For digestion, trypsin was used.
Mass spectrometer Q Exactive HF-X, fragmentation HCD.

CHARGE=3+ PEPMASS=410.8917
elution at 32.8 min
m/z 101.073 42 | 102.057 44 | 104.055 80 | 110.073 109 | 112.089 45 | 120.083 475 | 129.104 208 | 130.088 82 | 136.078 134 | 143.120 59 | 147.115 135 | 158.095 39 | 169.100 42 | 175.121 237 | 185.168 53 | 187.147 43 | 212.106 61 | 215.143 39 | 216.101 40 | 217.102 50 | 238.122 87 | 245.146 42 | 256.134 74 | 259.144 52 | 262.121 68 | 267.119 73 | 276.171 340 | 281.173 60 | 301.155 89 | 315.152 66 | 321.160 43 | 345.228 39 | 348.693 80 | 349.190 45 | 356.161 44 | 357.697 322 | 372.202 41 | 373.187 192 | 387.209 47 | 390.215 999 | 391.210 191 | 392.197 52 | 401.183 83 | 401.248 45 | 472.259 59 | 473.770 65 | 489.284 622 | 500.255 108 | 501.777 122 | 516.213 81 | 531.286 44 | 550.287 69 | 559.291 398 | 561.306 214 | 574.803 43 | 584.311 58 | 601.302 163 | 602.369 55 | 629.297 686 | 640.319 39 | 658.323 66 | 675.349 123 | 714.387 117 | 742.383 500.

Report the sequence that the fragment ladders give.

The precursor's neutral mass is 1229.653 Da, given m/z 410.8917 and charge 3+.

y series from the C-terminal end, starting value H2O + H+ (19.018):
y1 175.121: +156.103 = R
y2 276.171: +101.050 = T
y3 390.215: +114.044 = N
y4 489.284: +99.069 = V
y5 602.369: +113.085 = L/I
Last y ion to MH+: 628.29 = a stretch that the mass alone does not identify

b series, read from the N-terminus, beginning at a proton (1.007):
b? 500.255: +499.248 = a stretch that the mass alone does not identify
b? 629.297: +129.042 = E
b? 742.383: +113.086 = L/I

From these steps alone: [gap 499.248]ELVNTR. L stands for leucine or isoleucine, which have the same mass.

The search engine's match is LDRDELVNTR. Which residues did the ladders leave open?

LDRD weighs 499.239, for the gap of 499.248.
The whole peptide comes to 1229.636 Da, against 1229.653 measured.

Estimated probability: 0.99
Fragment matches: 175.121 = y1, 276.171 = y2, 390.215 = y3, 489.284 = y4, 245.146 = y4++, 602.369 = y5, 501.777 = y8++, 559.291 = y9++, 500.255 = b4, 629.297 = b5, 315.152 = b5++, 742.383 = b6, 158.095 = y1-NH3, 259.144 = y2-NH3, 372.202 = y3-H2O, 373.187 = y3-NH3, 472.259 = y4-NH3, 714.387 = y6-NH3, 357.697 = y6-NH3++, 550.287 = y9-H2O++, 601.302 = a5, 216.101 = internal NT, 401.183 = internal RDE, 516.213 = internal DRDE, 102.057 = imm. E, 112.089 = imm. R-NH3